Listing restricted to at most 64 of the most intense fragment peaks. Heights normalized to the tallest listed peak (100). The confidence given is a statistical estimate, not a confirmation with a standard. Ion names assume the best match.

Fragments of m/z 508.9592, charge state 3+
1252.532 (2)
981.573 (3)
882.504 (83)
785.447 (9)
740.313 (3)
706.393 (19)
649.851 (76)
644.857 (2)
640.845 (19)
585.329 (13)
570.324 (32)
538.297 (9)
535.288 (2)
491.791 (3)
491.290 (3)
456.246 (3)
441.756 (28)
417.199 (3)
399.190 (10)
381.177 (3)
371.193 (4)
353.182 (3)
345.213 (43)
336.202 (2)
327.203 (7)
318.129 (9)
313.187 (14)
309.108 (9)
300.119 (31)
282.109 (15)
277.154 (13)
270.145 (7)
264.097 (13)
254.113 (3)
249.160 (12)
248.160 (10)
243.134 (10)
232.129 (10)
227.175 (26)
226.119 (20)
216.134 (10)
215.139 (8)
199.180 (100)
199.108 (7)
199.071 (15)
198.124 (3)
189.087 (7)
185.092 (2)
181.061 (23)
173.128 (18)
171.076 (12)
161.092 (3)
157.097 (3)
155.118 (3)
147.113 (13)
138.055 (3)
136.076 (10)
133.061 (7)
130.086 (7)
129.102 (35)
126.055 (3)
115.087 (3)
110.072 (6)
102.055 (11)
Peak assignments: 147.113 (y1 +K) | 248.160 (y2 +T) | 345.213 (y3 +P) | 570.324 (y5 +PQ) | 785.447 (y7 +SK) | 882.504 (y8 +P) | 441.756 (y8^2) | 981.573 (y9 +V) | 491.290 (y9^2) | 585.329 (y11^2 +ST) | 649.851 (y12^2 +E) | 706.393 (y13^2 +I) | 227.175 (b2 +II) | 129.102 (y1-H2O) | 130.086 (y1-NH3) | 327.203 (y3-H2O) | 456.246 (y4-NH3) | 277.154 (y5-NH3^2) | 640.845 (y12-H2O^2) | 199.180 (a2) | 157.097 (internal PS-CO) | 161.092 (internal ST-CO) | 171.076 (internal ST-H2O) | 185.092 (internal PS) | 189.087 (internal ST) | 198.124 (internal PQ-CO) | 199.108 (internal PT) | 215.139 (internal IE-CO) | 216.134 (internal SK) | 226.119 (internal PQ) | 243.134 (internal IE) | 300.119 (internal EST-H2O) | 313.187 (internal PSK) | 318.129 (internal EST) | 417.199 (internal ESTV) | 538.297 (internal PSKPQ) | 102.055 (Imm-E) | 491.791 (y9^2+i)
Candidate: IIESTVPSKPQPTK
Assignment confidence: 99%
PTMs: none; Elemental formula: C68H117N17O22; Monoisotopic mass: 1523.8559 Da; Precursor mass error: -0.1 ppm; Share of listed intensity explained: 79%; Cleavages seen: 10 of 13; Protein's organism: Brugia malayi; Stretches of unproven order: S4-T5, S8-K9, P10-Q11

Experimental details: The sample was obtained from Brugia malayi. Sample conditions: material: whole worms; time: adult female; treatment: PNGase F deglycosylation in 18O water; extract: total tryptic peptides (no enrichment). Proteolysis was carried out with trypsin. MS2 spectra: HCD, acquired on Q Exactive.